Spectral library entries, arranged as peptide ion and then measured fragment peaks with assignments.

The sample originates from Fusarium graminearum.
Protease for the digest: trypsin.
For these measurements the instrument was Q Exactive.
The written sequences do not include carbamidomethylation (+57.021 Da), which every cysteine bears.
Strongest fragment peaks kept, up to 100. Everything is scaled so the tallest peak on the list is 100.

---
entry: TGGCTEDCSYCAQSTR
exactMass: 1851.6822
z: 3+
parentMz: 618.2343
x: [129.103, 133.044, 133.061, 136.076, 147.113, 157.062, 158.093, 159.077, 171.114, 175.120, 181.098, 200.104, 203.104, 204.081, 216.099, 223.109, 231.099, 232.076, 233.126, 242.150, 244.166, 246.182, 248.070, 249.103, 254.079, 274.123, 276.065, 276.167, 285.120, 294.609, 296.151, 297.192, 320.125, 324.104, 328.169, 341.219, 345.195, 346.126, 346.173, 348.134, 352.122, 352.664, 360.135, 361.129, 361.668, 363.199, 368.158, 373.191, 376.130, 377.223, 386.169, 401.224, 414.236, 415.144, 430.150, 439.160, 444.267, 448.260, 456.223, 459.169, 472.258, 473.248, 474.231, 477.178, 491.258, 497.202, 505.174, 506.161, 519.298, 529.176, 530.258, 545.272, 562.296, 563.184, 588.210, 599.322, 606.219, 612.230, 620.201, 631.314, 703.239, 704.321, 705.302, 721.249, 722.329, 738.273, 772.253, 790.269, 859.291, 868.370, 881.288, 885.391, 932.296, 950.301, 968.318, 972.424, 1074.474, 1132.471, 1171.521, 1247.488]
RelativeIntensity: [4, 19, 3, 57, 2, 2, 3, 5, 2, 10, 4, 2, 2, 5, 4, 7, 4, 4, 3, 13, 2, 8, 2, 3, 2, 3, 2, 5, 3, 3, 2, 4, 2, 2, 2, 12, 6, 3, 3, 2, 3, 2, 4, 3, 4, 24, 3, 18, 8, 5, 2, 2, 2, 2, 3, 3, 4, 6, 2, 4, 6, 4, 9, 3, 32, 3, 2, 4, 2, 2, 3, 4, 65, 2, 6, 2, 7, 2, 3, 3, 6, 3, 9, 12, 100, 4, 5, 6, 5, 2, 3, 29, 4, 7, 4, 17, 2, 2, 4, 2]
assignment: [null, "immonium C(cam)", null, "immonium Y", null, null, "y1-NH3", "b2", null, "y1", null, "int. AQ", "int. TE-CO", "int. CA-CO", "b3", null, "int. TE", "int. CA", null, null, null, null, "int. CS", null, null, null, "int. DC", "y2", null, null, null, null, null, "int. YC", null, null, null, "int. TED", "y3-NH3", "a4", null, "y6-H2O²⁺", "int. CAQ", null, "y6²⁺", "y3", null, null, "b4", null, null, null, null, null, null, null, null, null, null, "b5-H2O", null, "y4-H2O", "y4-NH3", "b5", "y4", null, null, null, null, null, null, "y5-NH3", "y5", null, "b6-H2O", null, "b6", "precursor-H2O³⁺", null, null, "b7-H2O", "y6-H2O", "y6-NH3", "b7", "y6", null, null, null, null, "y7-NH3", "b8", "y7", null, "b9-H2O", "b9", "y8", null, null, null, "y10"]
Confidence: very high

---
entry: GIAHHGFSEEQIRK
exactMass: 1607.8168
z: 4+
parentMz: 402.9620
x: [120.081, 129.103, 130.086, 136.087, 143.118, 147.113, 155.081, 166.061, 171.113, 175.120, 177.103, 181.109, 185.165, 186.124, 192.078, 195.089, 197.129, 201.124, 209.104, 211.010, 213.160, 217.082, 219.117, 226.114, 234.146, 235.120, 247.111, 261.633, 263.677, 264.169, 275.126, 284.172, 286.189, 288.204, 303.214, 304.138, 310.142, 319.198, 328.152, 328.199, 342.158, 346.164, 371.201, 375.236, 381.224, 390.211, 392.719, 399.228, 409.221, 410.882, 411.175, 416.305, 423.201, 432.261, 435.236, 445.239, 456.567, 461.249, 468.256, 468.568, 474.307, 480.244, 500.262, 518.272, 527.331, 532.225, 536.284, 544.359, 545.301, 547.290, 550.253, 551.768, 558.231, 559.292, 561.327, 563.308, 569.308, 592.289, 594.286, 606.813, 607.305, 615.816, 645.302, 655.389, 656.376, 673.402, 674.393, 689.385, 693.335, 705.373, 748.321, 766.329, 784.425, 785.419, 802.443, 871.467, 889.473, 965.473, 1036.535, 1093.569]
RelativeIntensity: [22, 15, 6, 6, 73, 9, 4, 9, 8, 19, 9, 8, 43, 4, 10, 11, 4, 5, 26, 13, 12, 4, 11, 5, 5, 23, 4, 13, 4, 5, 6, 7, 4, 8, 12, 4, 4, 3, 10, 7, 4, 6, 4, 6, 15, 7, 6, 4, 6, 6, 3, 14, 3, 3, 6, 4, 10, 22, 5, 4, 3, 8, 4, 10, 7, 7, 8, 20, 7, 7, 6, 10, 4, 6, 9, 4, 10, 100, 5, 6, 6, 26, 4, 6, 4, 20, 4, 4, 5, 9, 4, 7, 4, 4, 8, 5, 13, 4, 5, 13]
assignment: ["immonium F", "y1-H2O", "y1-NH3", null, "a2", "y1", null, null, "b2", null, null, null, null, null, null, null, null, null, null, null, null, null, null, null, null, null, null, null, null, "y4-NH3²⁺", null, null, "y2-NH3", null, "y2", null, null, null, null, "y5-H2O²⁺", "int. HGF", "int. AHH", null, null, null, null, "y6-H2O²⁺", null, null, "y10³⁺", null, "y3", null, null, null, "y7²⁺", "y11³⁺", null, null, null, null, "y12³⁺", null, null, "y4-NH3", null, null, "y4", null, "y9²⁺", null, null, null, null, null, null, null, null, null, "y10-H2O²⁺", "y10-NH3²⁺", "y10²⁺", "b12-NH3²⁺", "y5-H2O", "y5-NH3", "y5", null, null, null, null, null, null, "y6-H2O", "y6-NH3", "y6", "y7-H2O", "y7", null, "y8", "y9"]
Confidence: very high

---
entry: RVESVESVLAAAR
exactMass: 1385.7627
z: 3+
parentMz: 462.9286
x: [102.056, 112.087, 114.067, 115.087, 116.071, 130.050, 141.102, 143.082, 149.046, 153.066, 157.109, 157.134, 158.093, 159.113, 175.119, 181.061, 185.129, 185.165, 186.124, 187.108, 194.619, 199.072, 213.160, 214.119, 217.083, 229.130, 236.138, 246.157, 251.161, 252.135, 256.165, 263.161, 270.146, 272.167, 277.160, 282.157, 286.165, 298.140, 300.166, 316.151, 317.194, 327.203, 341.019, 350.685, 357.225, 359.030, 371.203, 376.189, 385.220, 385.697, 388.231, 394.203, 420.733, 429.091, 434.731, 444.259, 454.242, 455.240, 472.253, 484.288, 501.316, 513.312, 526.301, 541.310, 543.327, 553.314, 554.306, 571.322, 600.384, 672.369, 683.341, 687.417, 700.365, 741.392, 742.381, 751.378, 757.390, 759.402, 769.386, 787.397, 798.447, 816.460, 840.459, 841.452, 856.451, 858.470, 868.452, 886.465, 999.550]
RelativeIntensity: [16, 2, 3, 4, 1, 2, 2, 4, 1, 1, 2, 5, 8, 13, 26, 5, 7, 3, 1, 6, 1, 8, 2, 2, 1, 11, 3, 7, 3, 2, 4, 2, 1, 1, 1, 2, 1, 2, 7, 1, 31, 1, 4, 1, 1, 6, 5, 1, 5, 2, 89, 2, 4, 4, 1, 3, 9, 1, 27, 3, 100, 1, 1, 2, 17, 3, 1, 38, 12, 7, 1, 23, 36, 2, 2, 1, 2, 10, 54, 42, 2, 6, 2, 1, 1, 24, 4, 25, 1]
assignment: ["immonium E", "immonium R-NH3", null, "int. AA-CO", null, null, null, "int. AA", null, null, "y1-H2O", "int. LA-CO", "y1-NH3", "int. SV-CO", "y1", null, "int. LA", "int. VL-CO", null, "int. SV", "y4²⁺", "int. ES-H2O", "int. VL", "int. AAA", "int. ES", "y2-NH3", null, "y2", "y5²⁺", null, "int. LAA", null, null, null, "b5-H2O²⁺", null, "b5²⁺", "int. VES-H2O", "y3-NH3", "int. VES", "y3", "int. LAAA", null, "b6²⁺", "a3", null, "y4-NH3", null, "b3", null, "y4", "b7²⁺", null, null, "b8-H2O²⁺", "a4", "b4-H2O", null, "b4", "y5-NH3", "y5", null, null, null, "a5", "b5-H2O", null, "b5", "y6", "a6", "b6-NH3", "y7", "b6", null, null, null, null, "a7", "b7-H2O", "b7", "y8-H2O", "y8", null, null, null, "a8", "b8-H2O", "b8", "b9"]
Confidence: very high

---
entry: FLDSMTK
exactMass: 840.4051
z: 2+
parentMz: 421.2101
x: [70.066, 72.082, 74.061, 84.082, 86.097, 104.053, 120.081, 129.103, 130.087, 136.076, 147.113, 159.092, 203.067, 205.101, 219.080, 229.120, 230.150, 233.098, 233.165, 248.161, 261.161, 316.098, 316.151, 320.127, 334.109, 379.201, 435.155, 466.234, 563.251, 581.261, 694.346]
RelativeIntensity: [3, 2, 1, 4, 26, 7, 100, 6, 2, 1, 6, 1, 2, 1, 1, 1, 3, 2, 28, 15, 3, 4, 3, 1, 2, 2, 2, 8, 2, 18, 6]
assignment: [null, null, "immonium T", "immonium K-NH3", "immonium L/I", "immonium M", "immonium F", "y1-H2O", "y1-NH3", null, "y1", null, "int. DS", "int. MT-CO", "int. SM", "int. LD", "y2-H2O", "int. MT", "a2", "y2", "b2", "int. DSM-H2O", "int. LDS", "int. SMT", "int. DSM", "y3", "int. DSMT", "y4", "y5-H2O", "y5", "y6"]
Confidence: very high

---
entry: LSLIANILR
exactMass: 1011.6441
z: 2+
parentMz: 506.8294
x: [86.097, 92.283, 120.081, 125.108, 155.119, 158.093, 173.129, 175.120, 177.005, 183.113, 186.088, 195.053, 199.181, 201.124, 224.309, 227.175, 261.230, 269.184, 271.177, 288.203, 295.104, 296.198, 299.172, 314.209, 321.258, 366.739, 367.857, 384.264, 385.246, 399.297, 401.286, 401.985, 412.255, 419.995, 463.198, 498.307, 515.331, 586.369, 597.333, 699.453, 795.500, 812.537, 899.570]
RelativeIntensity: [100, 1, 1, 2, 2, 1, 16, 9, 1, 3, 2, 1, 10, 19, 1, 4, 1, 1, 4, 2, 3, 17, 4, 5, 1, 1, 1, 1, 1, 2, 1, 2, 2, 1, 1, 2, 12, 55, 1, 33, 1, 22, 16]
assignment: ["immonium L/I", null, null, null, null, "y1-NH3", "a2", "y1", null, "b2-H2O", "int. AN", null, "int. LI-CO", "b2", null, "int. LI", null, null, "y2-NH3", "y2", null, "b3-H2O", "int. IAN", "b3", null, null, null, "y3-NH3", "int. SLIA", null, "y3", null, "int. LIAN", null, null, null, "y4", "y5", null, "y6", null, "y7", "y8"]
Confidence: very high

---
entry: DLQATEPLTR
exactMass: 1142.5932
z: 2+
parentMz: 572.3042
x: [79.050, 84.045, 84.082, 86.097, 88.040, 92.290, 101.072, 102.056, 108.845, 110.072, 120.081, 129.103, 131.119, 136.076, 138.140, 141.103, 151.499, 154.097, 155.082, 155.119, 156.102, 158.093, 159.111, 172.109, 173.093, 175.120, 182.093, 183.077, 183.113, 183.150, 200.103, 201.124, 211.145, 213.087, 216.135, 228.135, 229.119, 231.099, 242.150, 243.656, 246.145, 256.130, 259.140, 266.114, 270.145, 276.166, 283.141, 284.126, 294.183, 339.167, 341.183, 349.696, 357.178, 367.161, 389.253, 395.158, 412.184, 426.271, 428.215, 431.727, 440.239, 440.735, 449.245, 468.294, 469.279, 486.305, 597.338, 615.347, 672.371, 699.372, 716.396, 718.395, 743.403, 745.411, 769.418, 787.432, 789.429, 837.455, 880.450, 897.477, 898.465, 915.492, 916.484]
RelativeIntensity: [1, 23, 3, 17, 3, 2, 49, 4, 1, 1, 2, 4, 1, 1, 1, 3, 1, 2, 3, 1, 2, 1, 1, 7, 2, 12, 3, 2, 6, 2, 6, 100, 2, 3, 2, 3, 25, 3, 2, 6, 8, 1, 3, 1, 2, 3, 3, 4, 2, 2, 2, 1, 14, 2, 2, 4, 2, 1, 4, 1, 6, 2, 29, 1, 10, 75, 3, 16, 2, 1, 52, 2, 2, 2, 7, 72, 2, 1, 3, 4, 15, 24, 7]
assignment: [null, "immonium E-H2O", null, "immonium L/I", "a1", null, "immonium Q", "immonium E", null, null, null, null, null, null, null, null, null, null, "int. AT-H2O", null, null, "y1-NH3", null, "int. QA-CO", "int. AT", "y1", null, null, null, "int. PL-CO", "int. QA", "a2", "int. PL", "int. TE-H2O", null, null, "b2", "int. TE", "int. LQ", null, null, null, "y2-NH3", null, null, "y2", null, null, null, "b3-H2O", null, "y6-H2O²⁺", "b3", null, "y3", null, null, null, "b4", null, null, null, "y8-H2O²⁺", "y4-H2O", "y4-NH3", "y4", "y5-H2O", "y5", null, "y6-NH3", "y6", null, null, null, "y7-H2O", "y7", null, null, null, "y8-H2O", "y8-NH3", "y8", null]
Confidence: very high